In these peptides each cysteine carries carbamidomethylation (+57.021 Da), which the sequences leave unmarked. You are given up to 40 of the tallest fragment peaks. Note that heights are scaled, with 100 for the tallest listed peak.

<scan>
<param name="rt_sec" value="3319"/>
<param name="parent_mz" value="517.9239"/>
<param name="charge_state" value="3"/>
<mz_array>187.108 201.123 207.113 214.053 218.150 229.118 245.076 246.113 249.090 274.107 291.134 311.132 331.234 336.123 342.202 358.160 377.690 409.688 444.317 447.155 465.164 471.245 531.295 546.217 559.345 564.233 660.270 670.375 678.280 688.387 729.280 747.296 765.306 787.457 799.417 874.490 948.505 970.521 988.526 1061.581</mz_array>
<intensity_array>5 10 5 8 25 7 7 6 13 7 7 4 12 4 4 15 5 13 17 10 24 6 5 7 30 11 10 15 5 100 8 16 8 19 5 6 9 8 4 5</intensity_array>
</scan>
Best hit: TM[Oxidation]SEVGGSVEDLIAK
Chance of being right: 99%
Next best: none
Modifications: oxidation on M2
Elemental formula: C64H110N16O26S
Calculated mass: 1550.7498 Da
Precursor neutral mass: 1550.750 Da
Matched peaks:
m/z 187.108: internal-SV
m/z 201.123: y2-NH3
m/z 218.150: y2
m/z 229.118: internal-EV
m/z 245.076: internal-ED
m/z 249.090: b2
m/z 331.234: y3
m/z 336.123: b3
m/z 342.202: internal-DLI
m/z 358.160: internal-EDL
m/z 444.317: y4
m/z 447.155: b4-H2O
m/z 465.164: b4
m/z 471.245: internal-EDLI
m/z 546.217: b5-H2O
m/z 559.345: y5
m/z 564.233: b5
m/z 660.270: b7-H2O
m/z 670.375: y6-H2O
m/z 678.280: b7
m/z 688.387: y6
m/z 747.296: b8-H2O
m/z 765.306: b8
m/z 787.457: y7
m/z 874.490: y8
m/z 970.521: y10-H2O
m/z 988.526: y10

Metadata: The sample comes from Homo sapiens. Recorded for this sample: material: exosomes (extracellular vesicles) from AML blasts; clinical group: acute myeloid leukemia; method: LC-MS/MS, Q Exactive. Protease for the digest: trypsin. The fragments were produced by HCD.